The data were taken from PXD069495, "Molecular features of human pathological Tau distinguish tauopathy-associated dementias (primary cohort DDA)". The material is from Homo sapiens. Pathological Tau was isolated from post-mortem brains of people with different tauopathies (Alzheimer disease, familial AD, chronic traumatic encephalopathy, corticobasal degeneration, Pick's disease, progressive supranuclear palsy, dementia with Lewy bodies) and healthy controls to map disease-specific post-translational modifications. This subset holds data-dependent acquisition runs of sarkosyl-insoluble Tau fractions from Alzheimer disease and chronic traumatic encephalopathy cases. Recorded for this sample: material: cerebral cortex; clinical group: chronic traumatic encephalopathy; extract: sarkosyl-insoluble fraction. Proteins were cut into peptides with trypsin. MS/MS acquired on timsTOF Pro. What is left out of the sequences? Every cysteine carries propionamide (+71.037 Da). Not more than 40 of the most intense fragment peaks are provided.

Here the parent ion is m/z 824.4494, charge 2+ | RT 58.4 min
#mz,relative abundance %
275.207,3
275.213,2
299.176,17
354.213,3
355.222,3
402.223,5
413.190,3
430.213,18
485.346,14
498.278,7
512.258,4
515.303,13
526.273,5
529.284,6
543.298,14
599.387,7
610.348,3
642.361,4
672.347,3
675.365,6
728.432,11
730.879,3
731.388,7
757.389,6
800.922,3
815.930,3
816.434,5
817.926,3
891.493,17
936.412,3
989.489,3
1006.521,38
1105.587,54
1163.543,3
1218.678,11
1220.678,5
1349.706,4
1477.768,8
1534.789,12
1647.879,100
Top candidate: LGQMIVDYENPLKK 99%
Modified residues: none
Elemental formula: C74H122N18O22S
Monoisotopic mass: 1646.8702 Da
Precursor error: +8.5 ppm
Matched intensity: 87%
Cleavages seen: 11 of 13
Protein match: Nck-associated protein 1 (NCKAP1, Q9Y2A7)
Position in protein: 178-191
Organism: Homo sapiens
Order not fixed by the main ion series: P11-L12
Fragment annotation:
275.207 y2
485.346 y4
599.387 y5
728.432 y6
891.493 y7
1006.521 y8
1105.587 y9
1218.678 y10
1349.706 y11
675.365 y11++
1477.768 y12
1534.789 y13
299.176 b3
430.213 b4
543.298 b5
642.361 b6
757.389 b7
1163.543 b10
989.489 y8-NH3
730.879 y12-NH3++
413.190 b4-NH3
526.273 b5-NH3
515.303 a5
815.930 precursor-NH3++
1647.879 precursor
816.434 precursor-NH3++ 13C